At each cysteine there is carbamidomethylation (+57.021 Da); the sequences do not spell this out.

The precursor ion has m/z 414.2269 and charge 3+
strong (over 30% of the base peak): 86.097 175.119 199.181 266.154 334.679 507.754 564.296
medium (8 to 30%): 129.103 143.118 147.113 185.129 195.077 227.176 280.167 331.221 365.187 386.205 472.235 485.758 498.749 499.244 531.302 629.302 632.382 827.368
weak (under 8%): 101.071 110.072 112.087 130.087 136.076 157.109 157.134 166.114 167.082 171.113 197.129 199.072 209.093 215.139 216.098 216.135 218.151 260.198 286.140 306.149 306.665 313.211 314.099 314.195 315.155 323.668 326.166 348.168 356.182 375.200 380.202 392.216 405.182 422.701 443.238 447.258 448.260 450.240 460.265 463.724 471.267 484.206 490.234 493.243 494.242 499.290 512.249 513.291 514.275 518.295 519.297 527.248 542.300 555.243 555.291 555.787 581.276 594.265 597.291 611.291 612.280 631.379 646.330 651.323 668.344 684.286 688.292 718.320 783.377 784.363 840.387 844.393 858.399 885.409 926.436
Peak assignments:
147.11 y1 +K
260.20 y2 +I
472.24 y7^2
315.16 y7^3
507.75 y8^2 +A
564.30 y9^2 +I
227.18 b2 +LI
129.10 y1-H2O
130.09 y1-NH3
926.44 y7-NH3
463.72 y7-NH3^2
498.75 y8-H2O^2
499.24 y8-NH3^2
555.29 y9-H2O^2
555.79 y9-NH3^2
199.18 a2
86.10 Imm-L/I
136.08 Imm-Y
Candidate: LIAM(ox)YMEIIK
Confidence in the match: 75%
Alternatives: LIAMYM(ox)EIIK (confidence 20%)
Too few site-determining ions to place the modification firmly.
Precursor neutral mass: 1239.659 Da

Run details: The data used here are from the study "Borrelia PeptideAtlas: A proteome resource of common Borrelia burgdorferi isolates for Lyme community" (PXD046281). Taxon: Borreliella burgdorferi. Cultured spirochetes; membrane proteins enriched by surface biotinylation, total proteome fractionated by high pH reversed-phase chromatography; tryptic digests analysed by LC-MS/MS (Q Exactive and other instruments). Experimental condition: run type: fraction series; strain: B31-5A4; extract: total proteome, high pH reversed-phase fractionation; fraction: fraction 10.